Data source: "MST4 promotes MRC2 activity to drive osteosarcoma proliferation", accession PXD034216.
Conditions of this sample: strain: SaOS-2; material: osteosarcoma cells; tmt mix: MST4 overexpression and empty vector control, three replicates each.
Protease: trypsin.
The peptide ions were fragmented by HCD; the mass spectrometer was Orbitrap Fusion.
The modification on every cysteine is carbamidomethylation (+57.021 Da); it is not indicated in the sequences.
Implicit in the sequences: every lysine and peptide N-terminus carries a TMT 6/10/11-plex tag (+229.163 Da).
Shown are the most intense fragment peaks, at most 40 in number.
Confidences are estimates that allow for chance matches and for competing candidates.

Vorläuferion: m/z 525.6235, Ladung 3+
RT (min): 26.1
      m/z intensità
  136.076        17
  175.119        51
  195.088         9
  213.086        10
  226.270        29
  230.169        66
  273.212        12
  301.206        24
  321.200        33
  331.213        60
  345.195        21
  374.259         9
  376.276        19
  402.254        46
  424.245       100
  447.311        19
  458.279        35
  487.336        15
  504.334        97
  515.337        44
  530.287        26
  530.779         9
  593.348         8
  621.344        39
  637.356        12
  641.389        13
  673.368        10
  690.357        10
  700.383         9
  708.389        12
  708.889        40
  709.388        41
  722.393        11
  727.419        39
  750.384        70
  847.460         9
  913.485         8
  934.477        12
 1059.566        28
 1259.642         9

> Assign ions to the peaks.
136.076 [imm Y]; 230.169 [cleaved tag]; 321.200 [y4 2+]; 345.195 [b1]; 376.276 [y1]; 447.311 [y2]; 458.279 [b2]; 504.334 [y3]; 593.348 [a3]; 621.344 [b3]; 641.389 [y4]; 722.393 [a4]; 750.384 [b4]; 934.477 [b6]

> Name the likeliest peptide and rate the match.
- DLYEPSHGAK 99%

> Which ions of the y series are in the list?
y1, y2, y3 and y4.

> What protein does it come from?
Bifunctional 3'-phosphoadenosine 5'-phosphosulfate synthase 1 (PAPSS1, O43252), residues 535 to 544.